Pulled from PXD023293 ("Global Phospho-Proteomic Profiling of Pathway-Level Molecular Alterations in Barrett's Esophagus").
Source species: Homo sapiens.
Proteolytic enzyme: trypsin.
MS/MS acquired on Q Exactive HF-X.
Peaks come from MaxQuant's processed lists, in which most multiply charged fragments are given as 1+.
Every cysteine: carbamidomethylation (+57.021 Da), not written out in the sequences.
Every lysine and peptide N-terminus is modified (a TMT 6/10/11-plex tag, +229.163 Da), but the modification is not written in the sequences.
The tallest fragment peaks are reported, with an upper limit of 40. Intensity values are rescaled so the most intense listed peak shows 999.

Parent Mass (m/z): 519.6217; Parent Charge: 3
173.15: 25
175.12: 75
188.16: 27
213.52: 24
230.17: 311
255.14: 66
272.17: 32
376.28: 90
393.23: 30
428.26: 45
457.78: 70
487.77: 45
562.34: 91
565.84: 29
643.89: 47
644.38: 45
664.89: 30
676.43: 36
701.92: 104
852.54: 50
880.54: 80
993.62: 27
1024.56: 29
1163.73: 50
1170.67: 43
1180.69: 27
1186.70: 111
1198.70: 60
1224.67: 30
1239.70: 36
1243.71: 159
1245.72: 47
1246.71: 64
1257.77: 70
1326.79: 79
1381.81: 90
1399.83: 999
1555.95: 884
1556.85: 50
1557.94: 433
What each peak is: 175.12 -> y1 | 1556.85 -> precursor | 230.17 -> cleaved tag
Possible sequences: {"MAIDDKYSR": "about even"}